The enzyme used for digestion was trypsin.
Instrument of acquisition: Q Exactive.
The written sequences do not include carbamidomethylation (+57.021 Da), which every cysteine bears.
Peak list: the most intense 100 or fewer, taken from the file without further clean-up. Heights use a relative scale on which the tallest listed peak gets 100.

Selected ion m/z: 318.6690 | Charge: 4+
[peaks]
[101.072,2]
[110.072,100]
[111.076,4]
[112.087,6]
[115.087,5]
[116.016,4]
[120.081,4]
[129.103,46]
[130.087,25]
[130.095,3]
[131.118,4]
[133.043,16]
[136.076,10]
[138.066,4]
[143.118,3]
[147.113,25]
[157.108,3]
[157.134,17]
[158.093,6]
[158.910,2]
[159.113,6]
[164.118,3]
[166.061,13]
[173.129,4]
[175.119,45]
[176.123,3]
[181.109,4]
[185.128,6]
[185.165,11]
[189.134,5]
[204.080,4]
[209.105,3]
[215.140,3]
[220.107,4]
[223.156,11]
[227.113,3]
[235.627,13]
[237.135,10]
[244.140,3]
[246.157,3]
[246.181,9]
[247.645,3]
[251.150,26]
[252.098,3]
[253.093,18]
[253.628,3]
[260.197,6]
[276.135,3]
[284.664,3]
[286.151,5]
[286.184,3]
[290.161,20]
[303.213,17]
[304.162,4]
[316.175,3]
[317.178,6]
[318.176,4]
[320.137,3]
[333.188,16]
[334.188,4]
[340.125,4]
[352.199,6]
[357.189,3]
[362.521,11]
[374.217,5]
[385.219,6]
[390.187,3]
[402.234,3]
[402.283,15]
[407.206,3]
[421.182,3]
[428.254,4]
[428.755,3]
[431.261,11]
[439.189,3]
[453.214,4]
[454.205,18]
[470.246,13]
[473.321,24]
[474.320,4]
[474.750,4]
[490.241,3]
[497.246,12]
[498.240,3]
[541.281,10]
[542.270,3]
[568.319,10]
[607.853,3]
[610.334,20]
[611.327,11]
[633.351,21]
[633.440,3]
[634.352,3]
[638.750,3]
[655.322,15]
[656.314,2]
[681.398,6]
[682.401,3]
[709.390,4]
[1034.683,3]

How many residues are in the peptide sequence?
11 residues in total.

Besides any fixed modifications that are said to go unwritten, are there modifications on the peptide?
Negative.

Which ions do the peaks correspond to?
175.119: y1+ +R
303.213: y2+ +K
402.283: y3+ +V
473.321: y4+ +A
633.351: y5+ +C
474.750: y8++ +DSL
362.521: y9+++ +H
439.189: b4+
157.108: y1-H2O+
158.093: y1-NH3+
286.184: y2-NH3+
421.182: b4-H2O+
159.113: a2+
340.125: internal HDS
110.072: imm H
112.087: imm R-NH3
133.043: imm C(cam)
111.076: imm H isotope
176.123: y1+ isotope
474.320: y4+ isotope
634.352: y5+ isotope

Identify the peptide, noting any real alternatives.
SVHDSLCAVKR
Match confidence: confident, 99%

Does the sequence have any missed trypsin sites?
1 altogether: after K10.

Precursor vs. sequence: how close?
Theoretical m/z 318.6686; mass error +1.3 ppm.

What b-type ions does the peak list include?
b4.

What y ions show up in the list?
y1, y2, y3, y4, y5, y8 and y9.